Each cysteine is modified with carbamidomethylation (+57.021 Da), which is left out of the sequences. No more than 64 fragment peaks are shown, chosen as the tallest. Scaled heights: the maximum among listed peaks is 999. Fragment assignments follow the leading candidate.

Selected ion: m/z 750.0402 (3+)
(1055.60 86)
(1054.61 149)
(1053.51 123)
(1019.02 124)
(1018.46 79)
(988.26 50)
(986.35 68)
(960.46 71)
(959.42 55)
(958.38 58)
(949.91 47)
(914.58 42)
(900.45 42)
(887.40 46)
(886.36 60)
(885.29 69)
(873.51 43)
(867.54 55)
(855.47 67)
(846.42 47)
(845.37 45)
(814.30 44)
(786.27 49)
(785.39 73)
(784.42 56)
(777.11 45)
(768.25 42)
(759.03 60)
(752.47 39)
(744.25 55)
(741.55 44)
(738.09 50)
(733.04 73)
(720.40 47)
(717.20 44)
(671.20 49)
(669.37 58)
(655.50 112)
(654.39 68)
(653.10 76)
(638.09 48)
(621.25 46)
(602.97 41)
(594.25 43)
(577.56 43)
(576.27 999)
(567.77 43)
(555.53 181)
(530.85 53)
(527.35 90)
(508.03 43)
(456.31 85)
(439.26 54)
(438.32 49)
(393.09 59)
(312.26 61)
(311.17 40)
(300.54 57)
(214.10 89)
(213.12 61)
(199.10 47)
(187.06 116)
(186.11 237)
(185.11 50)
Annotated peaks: y5+ (621.25) | y6+ +Y (784.42) | y7+ +A (855.47) | y9+ +PT (1053.51) | y9++ (527.35) | y10++ +P (576.27) | b2+ +NV (214.10) | b5+ +PAG (439.26) | b7+ +TE (669.37) | b8+ +V (768.25) | b9+ +V (867.54) | a2+ (186.11)
Rank 1: NVPAGTEVVCAPPTAYIDFAR (prob. 0.99)
Modified residues: only the fixed ones | Monoisotopic mass: 2247.0994 Da | Error: -0.3 ppm | Explained intensity: 37% | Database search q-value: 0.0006 | From protein: Triosephosphate isomerase (Tpi1, P17751) | Neutral mass: 2247.099 Da | Cleavage: one end was not made by the enzyme

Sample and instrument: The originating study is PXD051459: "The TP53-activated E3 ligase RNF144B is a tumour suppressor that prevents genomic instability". Source organism: Mus musculus. Recorded for this sample: material: oncogene-expressing (E1A, HRas G12V) mouse embryonic fibroblasts; genotype: control shRNA (Renilla); medium: DMEM with 10% FBS. Digestion: trypsin. The peptide ions were fragmented by HCD; the mass spectrometer was Orbitrap Eclipse. The fragment scans are low resolution (about ±0.5 m/z).